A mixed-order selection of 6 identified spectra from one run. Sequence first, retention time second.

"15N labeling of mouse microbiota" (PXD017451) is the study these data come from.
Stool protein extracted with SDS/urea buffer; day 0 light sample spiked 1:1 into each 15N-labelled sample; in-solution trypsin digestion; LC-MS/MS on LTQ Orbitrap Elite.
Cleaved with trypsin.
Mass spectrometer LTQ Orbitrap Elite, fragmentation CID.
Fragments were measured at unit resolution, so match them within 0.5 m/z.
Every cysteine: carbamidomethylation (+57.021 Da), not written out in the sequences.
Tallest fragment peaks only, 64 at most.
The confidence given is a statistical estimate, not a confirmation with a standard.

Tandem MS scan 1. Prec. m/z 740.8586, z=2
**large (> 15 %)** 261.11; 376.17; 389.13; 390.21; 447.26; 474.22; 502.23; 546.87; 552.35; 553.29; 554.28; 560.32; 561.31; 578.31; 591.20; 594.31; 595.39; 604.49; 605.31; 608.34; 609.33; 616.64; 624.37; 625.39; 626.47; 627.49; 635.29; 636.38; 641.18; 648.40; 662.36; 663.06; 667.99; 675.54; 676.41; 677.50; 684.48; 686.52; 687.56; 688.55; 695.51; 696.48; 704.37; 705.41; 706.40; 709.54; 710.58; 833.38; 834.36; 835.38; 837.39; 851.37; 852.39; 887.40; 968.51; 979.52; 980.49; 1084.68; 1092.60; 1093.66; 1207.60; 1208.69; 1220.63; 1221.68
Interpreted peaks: 684.48 y(12)(2+); 979.52 y(9); 389.13 b(3); 851.37 y(8); 594.31 y(6); 553.29 b(9)(2+); 1207.60 y(11); 546.87 y(10)(2+); 261.11 y(3); 1092.60 y(10); 980.49 y(9) iso1; 1220.63 b(10); 604.49 y(11)(2+); 852.39 y(8) iso1; 1221.68 b(10) iso1; 833.38 y(8)-H2O; 474.22 a(4); 502.23 b(4); 1208.69 y(11) iso1; 1093.66 y(10) iso1; 447.26 y(5); 376.17 y(4); 390.21 b(3) iso1; 667.99 b(12)(2+); 887.40 b(7)
Possible sequences:
* LCDIKQEFADGGK - confident, 99%
tR = 31.6 min

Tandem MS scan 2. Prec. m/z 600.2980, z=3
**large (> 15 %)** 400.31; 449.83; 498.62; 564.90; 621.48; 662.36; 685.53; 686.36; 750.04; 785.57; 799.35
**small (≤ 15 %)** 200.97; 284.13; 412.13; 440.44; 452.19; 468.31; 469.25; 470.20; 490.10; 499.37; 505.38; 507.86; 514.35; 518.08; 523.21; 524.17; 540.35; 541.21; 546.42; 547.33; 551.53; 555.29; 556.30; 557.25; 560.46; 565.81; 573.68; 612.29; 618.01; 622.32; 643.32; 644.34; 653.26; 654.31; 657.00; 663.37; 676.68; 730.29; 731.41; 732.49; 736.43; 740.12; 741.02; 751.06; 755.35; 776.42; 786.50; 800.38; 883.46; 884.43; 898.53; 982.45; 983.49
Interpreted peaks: 685.53 y(12)(2+); 621.48 y(10)(2+); 564.90 y(9)(2+); 785.57 y(14)(2+); 750.04 y(13)(2+); 662.36 y(5); 449.83 y(7)(2+); 400.31 y(6)(2+); 799.35 y(6); 657.00 y(11)(2+); 560.46 b(11)-H2O(2+); 883.46 b(9)-H2O; 547.33 y(4); 618.01 b(12)-H2O(2+); 541.21 b(6)-NH3; 663.37 y(5) iso1; 514.35 y(8)(2+); 470.20 b(5)-NH3; 469.25 b(5)-H2O; 800.38 y(6) iso1; 540.35 b(6)-H2O; 284.13 b(3)-NH3; 898.53 y(7)
Possible sequences:
* QTAEGALTEVHDMLQR - confident, 99%
tR = 63.1 min

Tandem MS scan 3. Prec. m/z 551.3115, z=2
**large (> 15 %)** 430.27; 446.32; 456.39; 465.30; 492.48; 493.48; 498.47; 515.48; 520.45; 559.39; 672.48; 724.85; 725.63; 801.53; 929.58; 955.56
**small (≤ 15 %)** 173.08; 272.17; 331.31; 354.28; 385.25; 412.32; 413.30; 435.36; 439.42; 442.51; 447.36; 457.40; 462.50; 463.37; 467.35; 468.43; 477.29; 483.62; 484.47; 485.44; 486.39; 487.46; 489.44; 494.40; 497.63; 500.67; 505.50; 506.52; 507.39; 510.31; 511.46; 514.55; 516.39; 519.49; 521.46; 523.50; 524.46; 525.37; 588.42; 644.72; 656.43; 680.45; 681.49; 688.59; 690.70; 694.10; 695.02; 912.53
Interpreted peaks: 465.30 y(8)(2+); 456.39 y(8)-H2O(2+); 801.53 y(7); 446.32 y(4); 672.48 y(6); 929.58 y(8); 559.39 y(5); 430.27 b(4); 955.56 b(9); 656.43 b(6); 447.36 y(4) iso1; 331.31 y(3); 912.53 y(8)-NH3; 413.30 b(4)-NH3; 173.08 b(2); 412.32 b(4)-H2O
Possible sequences:
* TAQELIDAIK - confident, 99%
tR = 49.0 min

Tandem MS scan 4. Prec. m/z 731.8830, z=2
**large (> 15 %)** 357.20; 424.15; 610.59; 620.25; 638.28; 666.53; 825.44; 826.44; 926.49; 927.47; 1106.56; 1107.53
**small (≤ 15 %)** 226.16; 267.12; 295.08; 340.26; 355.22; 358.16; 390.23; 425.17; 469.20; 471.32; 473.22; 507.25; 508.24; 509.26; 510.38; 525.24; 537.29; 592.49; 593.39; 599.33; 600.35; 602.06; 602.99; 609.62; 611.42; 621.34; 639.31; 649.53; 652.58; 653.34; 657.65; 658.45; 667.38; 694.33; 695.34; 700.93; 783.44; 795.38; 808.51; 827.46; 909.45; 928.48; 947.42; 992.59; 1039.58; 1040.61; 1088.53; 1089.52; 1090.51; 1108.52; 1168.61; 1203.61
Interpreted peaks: 825.44 y(7); 826.44 y(7) iso1; 666.53 b(11)(2+); 926.49 y(8); 638.28 b(5); 1106.56 b(9); 620.25 b(5)-H2O; 1107.53 b(9) iso1; 927.47 y(8) iso1; 424.15 b(3); 357.20 y(3); 639.31 b(5) iso1; 537.29 b(4); 295.08 b(2); 621.34 b(5)-H2O iso1; 267.12 a(2); 808.51 y(7)-NH3; 1089.52 b(9)-NH3; 1039.58 y(9); 425.17 b(3) iso1; 1040.61 y(9) iso1; 1088.53 b(9)-H2O; 340.26 y(3)-NH3; 1090.51 b(9)-NH3 iso1; 509.26 a(4); 599.33 y(5); 992.59 b(8); 471.32 y(4); 358.16 y(3) iso1; 909.45 y(8)-NH3; 1168.61 y(10); 1203.61 b(10)
Possible sequences:
* FFEITPEKNPQL - confident, 99%
tR = 57.6 min

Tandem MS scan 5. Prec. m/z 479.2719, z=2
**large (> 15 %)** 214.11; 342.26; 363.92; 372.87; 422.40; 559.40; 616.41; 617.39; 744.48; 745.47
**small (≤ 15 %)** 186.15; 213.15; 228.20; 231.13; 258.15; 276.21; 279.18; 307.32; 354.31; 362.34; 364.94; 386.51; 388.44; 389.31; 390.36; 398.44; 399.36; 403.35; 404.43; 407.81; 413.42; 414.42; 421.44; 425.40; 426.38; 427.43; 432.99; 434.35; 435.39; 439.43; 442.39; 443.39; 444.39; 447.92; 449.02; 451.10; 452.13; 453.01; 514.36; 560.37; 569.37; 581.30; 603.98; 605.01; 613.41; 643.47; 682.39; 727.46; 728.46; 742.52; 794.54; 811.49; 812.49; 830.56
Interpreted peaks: 616.41 y(6); 744.48 y(7); 422.40 y(8)(2+); 617.39 y(6) iso1; 372.87 y(7)(2+); 363.92 y(7)-H2O(2+); 745.47 y(7) iso1; 559.40 y(5); 214.11 b(3); 342.26 b(4); 413.42 y(8)-H2O(2+); 389.31 y(3); 727.46 y(7)-NH3; 811.49 b(9); 451.10 y(9)(2+); 399.36 b(5); 276.21 y(2); 682.39 b(8); 812.49 b(9) iso1; 560.37 y(5) iso1; 569.37 b(7); 258.15 y(2)-H2O; 728.46 y(7)-NH3 iso1; 794.54 b(9)-NH3; 390.36 y(3) iso1; 186.15 a(3)
Possible sequences:
* GGVQGGLLEK - confident, 99%
tR = 16.1 min

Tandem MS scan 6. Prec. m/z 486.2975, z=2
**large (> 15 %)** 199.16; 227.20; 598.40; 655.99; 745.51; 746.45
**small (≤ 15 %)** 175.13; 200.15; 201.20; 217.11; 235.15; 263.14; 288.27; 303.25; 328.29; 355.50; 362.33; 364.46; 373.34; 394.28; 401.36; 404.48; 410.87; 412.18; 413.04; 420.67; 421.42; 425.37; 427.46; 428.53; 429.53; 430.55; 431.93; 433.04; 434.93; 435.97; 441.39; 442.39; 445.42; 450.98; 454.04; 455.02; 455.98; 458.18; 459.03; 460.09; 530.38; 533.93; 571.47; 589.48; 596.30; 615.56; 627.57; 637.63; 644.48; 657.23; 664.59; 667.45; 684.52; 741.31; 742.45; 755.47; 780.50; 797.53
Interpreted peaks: 745.51 y(6); 746.45 y(6) iso1; 199.16 a(2); 227.20 b(2); 644.48 y(5); 288.27 y(2); 401.36 y(3); 175.13 y(1); 530.38 y(4); 797.53 b(7); 684.52 b(6); 667.45 b(6)-NH3; 328.29 b(3); 780.50 b(7)-NH3; 425.37 b(4)-NH3
Possible sequences:
* LITNELIR - confident, 99%
tR = 40.3 min